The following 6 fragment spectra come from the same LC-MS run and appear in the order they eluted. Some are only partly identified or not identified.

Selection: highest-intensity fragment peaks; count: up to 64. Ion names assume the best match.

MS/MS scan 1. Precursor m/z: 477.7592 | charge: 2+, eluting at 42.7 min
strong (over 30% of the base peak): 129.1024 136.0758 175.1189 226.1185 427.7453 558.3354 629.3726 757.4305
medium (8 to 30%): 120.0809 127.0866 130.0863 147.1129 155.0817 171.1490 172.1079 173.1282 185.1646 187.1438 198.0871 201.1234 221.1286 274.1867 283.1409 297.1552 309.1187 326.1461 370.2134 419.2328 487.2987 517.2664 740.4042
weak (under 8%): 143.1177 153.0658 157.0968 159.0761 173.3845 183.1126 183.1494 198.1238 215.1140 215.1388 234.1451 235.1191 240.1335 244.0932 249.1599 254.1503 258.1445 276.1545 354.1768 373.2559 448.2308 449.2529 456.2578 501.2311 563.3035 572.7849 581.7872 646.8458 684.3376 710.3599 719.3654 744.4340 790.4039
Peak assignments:
175.1189,y1
198.0871,b2
198.1238,PQ-CO internal
226.1185,PQ internal
274.1867,y2
297.1552,PQA internal
309.1187,b3-NH3
326.1461,b3
373.2559,y3
419.2328,y8-NH3(2+)
427.7453,y8(2+)
487.2987,y4
558.3354,y5
629.3726,y6
740.4042,y7-NH3
757.4305,y7
Candidate: [Carbamyl]-GPQAANVVR
P(correct): 0.85
Runners-up: anything else (confidence 0.15)

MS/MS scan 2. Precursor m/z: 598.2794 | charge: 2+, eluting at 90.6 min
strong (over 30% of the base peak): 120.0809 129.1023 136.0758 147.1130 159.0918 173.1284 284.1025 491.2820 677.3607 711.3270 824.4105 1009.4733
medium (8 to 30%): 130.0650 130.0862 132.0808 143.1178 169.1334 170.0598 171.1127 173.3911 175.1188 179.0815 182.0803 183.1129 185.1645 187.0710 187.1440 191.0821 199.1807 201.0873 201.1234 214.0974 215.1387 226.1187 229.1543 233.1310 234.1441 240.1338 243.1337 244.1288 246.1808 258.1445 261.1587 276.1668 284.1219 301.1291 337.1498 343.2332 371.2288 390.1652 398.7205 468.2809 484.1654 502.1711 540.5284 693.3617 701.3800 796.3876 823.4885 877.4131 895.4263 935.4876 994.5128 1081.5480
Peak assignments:
129.1023,y1-H2O
130.0862,y1-NH3
147.1130,y1
159.0918,Imm-W
229.1543,y2-NH3
246.1808,y2
284.1025,b2-NH3
301.1291,b2
491.2820,y5
502.1711,b3-NH3
677.3607,y6
877.4131,y7-H2O
895.4263,y7
1009.4733,y8
Candidate: WNW[Dioxidation]WGSTVK
P(correct): 0.90
Runners-up: -

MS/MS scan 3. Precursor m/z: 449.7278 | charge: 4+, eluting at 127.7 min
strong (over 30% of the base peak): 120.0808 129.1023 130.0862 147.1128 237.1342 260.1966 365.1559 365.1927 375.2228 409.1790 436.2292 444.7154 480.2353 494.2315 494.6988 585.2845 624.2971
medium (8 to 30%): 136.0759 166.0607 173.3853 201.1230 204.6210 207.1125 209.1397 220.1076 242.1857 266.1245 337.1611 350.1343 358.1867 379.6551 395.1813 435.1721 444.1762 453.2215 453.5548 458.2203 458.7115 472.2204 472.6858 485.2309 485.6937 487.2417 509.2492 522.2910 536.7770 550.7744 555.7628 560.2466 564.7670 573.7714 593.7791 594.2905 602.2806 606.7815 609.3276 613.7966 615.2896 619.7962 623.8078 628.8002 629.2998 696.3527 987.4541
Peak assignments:
120.0808,Imm-F
129.1023,y1-H2O
130.0862,y1-NH3
147.1128,y1
201.1230,IS internal
209.1397,a2
237.1342,b2
242.1857,y2-H2O
260.1966,y2
266.1245,HQ internal
337.1611,HQA internal
350.1343,SFD internal
365.1927,b3
375.2228,y3
409.1790,b7(2+)
436.2292,b4
458.7115,b8(2+)
485.2309,b9-H2O(2+)
494.2315,b9(2+)
522.2910,y4
550.7744,b10(2+)
564.7670,y10-H2O(2+)
573.7714,y10(2+)
585.2845,b11-H2O(2+)
594.2905,b11(2+)
609.3276,y5
615.2896,y11-H2O(2+)
624.2971,y11(2+)
628.8002,b12-H2O(2+)
629.2998,b12-H2O(2+) iso1
696.3527,y6
987.4541,b9
Candidate: VHQALTEVAISSFDIK and a calcium ion in place of two protons (+37.947 Da), position not fixed by the fragments
P(correct): 0.90
Runners-up: -

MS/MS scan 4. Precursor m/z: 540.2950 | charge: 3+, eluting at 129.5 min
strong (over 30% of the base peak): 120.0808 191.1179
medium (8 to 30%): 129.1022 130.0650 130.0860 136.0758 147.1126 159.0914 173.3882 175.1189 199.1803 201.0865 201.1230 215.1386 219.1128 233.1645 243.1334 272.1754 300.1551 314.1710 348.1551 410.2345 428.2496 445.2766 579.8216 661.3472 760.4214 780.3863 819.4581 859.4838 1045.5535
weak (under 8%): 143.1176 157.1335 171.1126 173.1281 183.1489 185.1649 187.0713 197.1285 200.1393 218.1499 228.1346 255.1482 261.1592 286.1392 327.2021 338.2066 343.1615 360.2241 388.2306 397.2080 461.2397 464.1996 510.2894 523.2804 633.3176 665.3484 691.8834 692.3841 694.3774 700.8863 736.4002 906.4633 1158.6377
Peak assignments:
120.0808,Imm-F
129.1022,y1-H2O
130.0860,y1-NH3
143.1176,LG-CO internal
147.1126,y1
171.1126,LG internal
173.1281,VT-CO internal
187.0713,GE internal
191.1179,a2
201.0865,AE internal
201.1230,VT internal
215.1386,EL-CO internal
219.1128,b2
243.1334,EL internal
286.1392,GEV internal
300.1551,LGE internal
314.1710,AEL internal
348.1551,b3
428.2496,y4-NH3
445.2766,y4
461.2397,b4
523.2804,y10(2+)
579.8216,y11(2+)
661.3472,y6
691.8834,y13-H2O(2+)
692.3841,y13-H2O(2+) iso1
700.8863,y13(2+)
736.4002,y14(2+)
760.4214,y7
859.4838,y8
1045.5535,y10
1158.6377,y11
Candidate: FAELLGEVVTDS[Dehydrated]TKK
P(correct): 0.60
Runners-up: FAELLGEVVTDST[Dehydrated]KK (confidence 0.20); FAELLGEVVTD[Dehydrated]STKK (confidence 0.05)
These differ only in where the modification sits.

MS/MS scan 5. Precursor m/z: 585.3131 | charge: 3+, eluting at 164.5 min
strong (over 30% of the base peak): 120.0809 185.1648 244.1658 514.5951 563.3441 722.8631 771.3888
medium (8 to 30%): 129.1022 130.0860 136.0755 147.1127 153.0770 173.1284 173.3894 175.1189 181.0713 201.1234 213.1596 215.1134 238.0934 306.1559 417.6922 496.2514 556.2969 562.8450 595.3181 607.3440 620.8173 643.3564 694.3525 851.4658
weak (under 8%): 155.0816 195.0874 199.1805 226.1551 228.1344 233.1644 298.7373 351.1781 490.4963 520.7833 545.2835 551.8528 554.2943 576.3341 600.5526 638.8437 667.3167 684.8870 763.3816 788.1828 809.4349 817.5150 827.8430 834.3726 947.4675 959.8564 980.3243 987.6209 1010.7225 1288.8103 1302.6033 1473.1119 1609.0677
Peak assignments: no ion series assigned
Candidate: no peptide assigned

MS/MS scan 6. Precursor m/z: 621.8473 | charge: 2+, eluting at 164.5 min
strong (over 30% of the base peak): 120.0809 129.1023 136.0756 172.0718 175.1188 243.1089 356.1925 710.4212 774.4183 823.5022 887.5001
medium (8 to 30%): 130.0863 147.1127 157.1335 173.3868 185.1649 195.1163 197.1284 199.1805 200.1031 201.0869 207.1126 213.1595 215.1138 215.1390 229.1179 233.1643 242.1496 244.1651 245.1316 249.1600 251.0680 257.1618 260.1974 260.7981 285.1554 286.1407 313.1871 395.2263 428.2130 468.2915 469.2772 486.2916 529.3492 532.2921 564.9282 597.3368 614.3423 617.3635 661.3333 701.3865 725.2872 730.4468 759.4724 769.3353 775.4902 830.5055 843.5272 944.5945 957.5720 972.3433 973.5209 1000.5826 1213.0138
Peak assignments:
172.0718,b2
175.1188,y1
215.1138,a3
242.1496,GAI internal
243.1089,b3
356.1925,b4
468.2915,y4-CH4SO
469.2772,b5
532.2921,y4
597.3368,y5-CH4SO
661.3333,y5
710.4212,y6-CH4SO
774.4183,y6
823.5022,y7-CH4SO
887.5001,y7
1000.5826,y8
Candidate: [Carbamyl]-AGAILLEPIM[Oxidation]R
P(correct): 0.85
Runners-up: anything else (confidence 0.15)

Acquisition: Label-free metaproteomics of stool microbes from healthy volunteers and ulcerative colitis patients, run in parallel with 16S rRNA sequencing, to find proteins differing between the groups. A subset of samples was also enriched with a biotinylated fluorophosphonate probe to profile active serine hydrolases. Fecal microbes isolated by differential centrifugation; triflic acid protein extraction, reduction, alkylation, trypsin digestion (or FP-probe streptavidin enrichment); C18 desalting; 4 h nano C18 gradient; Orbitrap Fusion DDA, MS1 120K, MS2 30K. Sample details: organism: human gut microbiota; material: fecal microbes (stool). The enzyme used for digestion was trypsin. Spectra from Orbitrap Fusion, fragmentation method HCD.